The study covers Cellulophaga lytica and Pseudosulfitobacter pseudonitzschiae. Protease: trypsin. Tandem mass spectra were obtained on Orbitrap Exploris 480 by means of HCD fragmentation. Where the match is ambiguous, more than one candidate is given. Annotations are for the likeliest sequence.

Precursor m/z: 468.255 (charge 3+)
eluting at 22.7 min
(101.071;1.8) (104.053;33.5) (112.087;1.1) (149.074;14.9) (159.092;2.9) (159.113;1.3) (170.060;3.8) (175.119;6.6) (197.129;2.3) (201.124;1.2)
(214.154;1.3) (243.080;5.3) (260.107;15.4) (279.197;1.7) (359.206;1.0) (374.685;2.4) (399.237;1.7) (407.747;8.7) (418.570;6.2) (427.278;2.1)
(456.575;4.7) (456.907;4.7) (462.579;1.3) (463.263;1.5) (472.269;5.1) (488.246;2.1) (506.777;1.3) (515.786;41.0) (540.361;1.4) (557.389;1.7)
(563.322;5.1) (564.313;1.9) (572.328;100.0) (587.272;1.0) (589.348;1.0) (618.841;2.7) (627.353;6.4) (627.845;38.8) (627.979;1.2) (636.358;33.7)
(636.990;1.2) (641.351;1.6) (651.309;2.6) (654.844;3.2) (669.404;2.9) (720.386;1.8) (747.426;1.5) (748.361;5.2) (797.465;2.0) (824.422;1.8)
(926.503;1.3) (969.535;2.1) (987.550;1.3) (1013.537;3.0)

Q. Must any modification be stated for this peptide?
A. No, none to report.

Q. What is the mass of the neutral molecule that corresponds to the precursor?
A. Result 1401.743 Da; calc: (m/z − 1.00728) × 3.

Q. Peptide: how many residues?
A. A total of 11 residues.

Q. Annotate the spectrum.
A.
- 175.119: y1+
- 557.389: y4+
- 279.197: y4++
- 407.747: y6++
- 472.269: y7++
- 515.786: y8++
- 572.328: y9++
- 636.358: y10++
- 260.107: b2+
- 427.278: y3-NH3+
- 540.361: y4-NH3+
- 669.404: y5-NH3+
- 797.465: y6-NH3+
- 399.237: y6-NH3++
- 926.503: y7-NH3+
- 463.263: y7-H2O++
- 1013.537: y8-NH3+
- 506.777: y8-H2O++
- 563.322: y9-H2O++
- 627.353: y10-H2O++
- 627.845: y10-NH3++
- 243.080: b2-NH3+
- 462.579: prec-NH3+++
- 201.124: internal LS
- 101.071: imm(Q)
- 104.053: imm(M)
- 112.087: imm(R-NH3)

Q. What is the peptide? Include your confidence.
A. MQLSEQEIIRR (confidence 99%)
Further peaks fit a co-eluting peptide: WPYESPR (2+, m/z 467.73): y3+ 359.206, y4+ 488.246, y5+ 651.309, y6+ 748.361